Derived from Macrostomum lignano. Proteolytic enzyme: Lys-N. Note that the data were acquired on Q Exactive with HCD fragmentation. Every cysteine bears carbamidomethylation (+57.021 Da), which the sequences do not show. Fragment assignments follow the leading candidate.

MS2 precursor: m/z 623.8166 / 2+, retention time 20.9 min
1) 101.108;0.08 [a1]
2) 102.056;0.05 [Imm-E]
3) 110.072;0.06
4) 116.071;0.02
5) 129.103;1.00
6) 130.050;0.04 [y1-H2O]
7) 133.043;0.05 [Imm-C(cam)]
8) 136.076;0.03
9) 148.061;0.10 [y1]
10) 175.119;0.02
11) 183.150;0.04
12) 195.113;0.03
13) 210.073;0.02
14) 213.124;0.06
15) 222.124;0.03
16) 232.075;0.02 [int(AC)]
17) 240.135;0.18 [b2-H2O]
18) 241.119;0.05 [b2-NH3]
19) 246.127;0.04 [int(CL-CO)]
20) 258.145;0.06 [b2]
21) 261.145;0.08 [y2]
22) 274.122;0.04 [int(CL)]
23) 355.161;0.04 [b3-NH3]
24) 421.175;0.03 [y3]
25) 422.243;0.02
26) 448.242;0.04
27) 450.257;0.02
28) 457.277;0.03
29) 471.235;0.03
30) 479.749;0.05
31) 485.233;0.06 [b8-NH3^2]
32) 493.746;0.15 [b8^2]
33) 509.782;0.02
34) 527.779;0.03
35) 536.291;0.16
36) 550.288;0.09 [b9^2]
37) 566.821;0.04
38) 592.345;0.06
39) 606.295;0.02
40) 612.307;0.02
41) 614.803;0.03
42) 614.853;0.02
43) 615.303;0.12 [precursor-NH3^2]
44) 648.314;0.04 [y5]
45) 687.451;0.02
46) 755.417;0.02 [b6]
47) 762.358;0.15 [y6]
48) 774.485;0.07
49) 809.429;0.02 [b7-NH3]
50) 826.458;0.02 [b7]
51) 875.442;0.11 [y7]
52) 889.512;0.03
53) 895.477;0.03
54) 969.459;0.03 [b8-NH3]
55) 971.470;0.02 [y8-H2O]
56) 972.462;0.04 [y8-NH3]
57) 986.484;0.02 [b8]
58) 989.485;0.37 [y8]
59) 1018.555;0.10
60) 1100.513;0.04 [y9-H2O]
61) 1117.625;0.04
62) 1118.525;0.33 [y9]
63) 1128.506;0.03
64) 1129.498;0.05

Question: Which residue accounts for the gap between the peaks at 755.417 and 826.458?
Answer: With a residue mass of 71.037, alanine (A) matches the gap of 71.041.

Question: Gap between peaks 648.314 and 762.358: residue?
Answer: Spacing 114.044 -> asparagine (N), residue mass 114.043.

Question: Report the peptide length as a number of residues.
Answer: 10 residues long.

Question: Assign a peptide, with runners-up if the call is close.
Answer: {"KENLNRACLE": "99%"}